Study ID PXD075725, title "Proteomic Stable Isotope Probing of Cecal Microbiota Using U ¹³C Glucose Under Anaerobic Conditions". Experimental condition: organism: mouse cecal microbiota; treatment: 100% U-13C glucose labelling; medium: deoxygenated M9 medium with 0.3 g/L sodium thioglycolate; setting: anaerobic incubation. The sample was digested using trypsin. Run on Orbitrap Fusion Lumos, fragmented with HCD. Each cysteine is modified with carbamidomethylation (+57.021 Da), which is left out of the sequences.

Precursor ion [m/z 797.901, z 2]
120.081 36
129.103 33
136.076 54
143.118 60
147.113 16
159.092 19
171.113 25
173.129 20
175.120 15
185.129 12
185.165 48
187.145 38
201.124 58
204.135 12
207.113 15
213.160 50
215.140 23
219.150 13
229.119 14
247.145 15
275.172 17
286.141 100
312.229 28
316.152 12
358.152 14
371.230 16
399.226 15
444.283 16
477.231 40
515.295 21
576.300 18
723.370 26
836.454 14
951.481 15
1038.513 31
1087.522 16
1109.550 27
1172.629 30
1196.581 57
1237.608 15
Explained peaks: 286.14 = b3, 143.12 = a2, 201.12 = y2-NH3, 1196.58 = y12, 477.23 = y5, 120.08 = immonium F, 129.10 = y1-H2O, 1038.51 = y10, 1109.55 = y11, 723.37 = y7, 171.11 = b2, 576.30 = y6, 275.17 = y3, 147.11 = y1, 371.23 = a4, 951.48 = y9, 247.15 = int. FV, 399.23 = b4, 229.12 = int. ID, 836.45 = y8, 219.15 = int. FV-CO, 316.15 = int. DIS
Leading candidate: GIDISASDIFVSDGAK
Est. probability: 0.99
Molecular formula: C69H111N17O26
Calculated mass: 1593.7886 Da
Backbone bonds with an ion: 12 of 15
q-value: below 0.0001
Observed mass: 1593.787 Da
Order not fixed by the main ion series: G1-I2, S12-D13, G14-A15